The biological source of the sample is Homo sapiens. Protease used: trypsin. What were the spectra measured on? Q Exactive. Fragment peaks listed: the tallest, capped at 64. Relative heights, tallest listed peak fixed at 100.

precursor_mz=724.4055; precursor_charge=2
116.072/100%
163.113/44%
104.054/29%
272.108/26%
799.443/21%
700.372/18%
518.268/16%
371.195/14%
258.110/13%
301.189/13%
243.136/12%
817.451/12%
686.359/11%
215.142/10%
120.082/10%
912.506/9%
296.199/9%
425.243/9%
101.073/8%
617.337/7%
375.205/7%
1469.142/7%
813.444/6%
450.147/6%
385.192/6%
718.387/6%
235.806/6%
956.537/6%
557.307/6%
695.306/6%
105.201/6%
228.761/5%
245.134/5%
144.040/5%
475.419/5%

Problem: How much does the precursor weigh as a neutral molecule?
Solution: The neutral mass is 1446.796 Da, from (m/z − 1.00728) × 2.

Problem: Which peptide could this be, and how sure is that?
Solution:
1) LEQFVSILMASIP, 99%

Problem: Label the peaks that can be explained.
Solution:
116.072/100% y1
163.113/44% ?
104.054/29% imm. M
272.108/26% ?
799.443/21% b7-H2O
700.372/18% ?
518.268/16% b4
371.195/14% b3
258.110/13% EQ internal
301.189/13% ?
243.136/12% b2
817.451/12% b7
686.359/11% b6-H2O
215.142/10% a2
120.082/10% imm. F
912.506/9% ?
296.199/9% ?
425.243/9% ?
101.073/8% imm. Q
617.337/7% b5
375.205/7% QFV internal
1469.142/7% ?
813.444/6% ?
450.147/6% ?
385.192/6% ?
718.387/6% ?
235.806/6% ?
956.537/6% ?
557.307/6% ?
695.306/6% ?
105.201/6% ?
228.761/5% ?
245.134/5% LM internal
144.040/5% ?
475.419/5% ?

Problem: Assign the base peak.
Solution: The peak at m/z 116.072 is y1: the last residue (P), charge 1+.